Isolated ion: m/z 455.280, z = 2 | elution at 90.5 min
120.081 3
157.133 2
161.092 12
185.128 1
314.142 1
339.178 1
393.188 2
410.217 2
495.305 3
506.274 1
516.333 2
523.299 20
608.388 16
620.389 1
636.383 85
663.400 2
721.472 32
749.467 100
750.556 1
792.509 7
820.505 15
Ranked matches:
- (-17.03)-QARALLLAA (confident, 99%)
From protein: Serine protease HTRA3 (HTRA3, P83110); Location: 2-10; Taxon: Homo sapiens; Neutral mass: 908.545 Da
Peak labels: 157.133 internal AL-CO, 161.092 y2, 185.128 internal AL, 339.178 b3, 393.188 b4-NH3, 410.217 b4, 495.305 a5, 506.274 b5-NH3, 523.299 b5, 608.388 a6, 636.383 b6, 721.472 a7, 749.467 b7, 792.509 a8, 820.505 b8

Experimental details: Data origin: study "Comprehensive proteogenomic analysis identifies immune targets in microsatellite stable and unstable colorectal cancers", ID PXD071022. Organism of origin: Homo sapiens. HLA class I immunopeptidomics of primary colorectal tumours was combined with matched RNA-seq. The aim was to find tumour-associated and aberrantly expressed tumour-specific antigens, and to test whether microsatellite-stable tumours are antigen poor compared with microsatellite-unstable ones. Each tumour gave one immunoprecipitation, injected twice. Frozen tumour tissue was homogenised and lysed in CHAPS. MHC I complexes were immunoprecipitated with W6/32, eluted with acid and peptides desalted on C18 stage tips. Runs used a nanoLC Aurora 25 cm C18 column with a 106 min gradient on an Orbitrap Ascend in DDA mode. Experimental condition: material: primary tumor tissue (colon); clinical group: colorectal adenocarcinoma; extract: HLA class I peptides (W6/32 immunoprecipitation). The analysis was done without digesting the sample with a protease. Analysis was carried out on Orbitrap Ascend.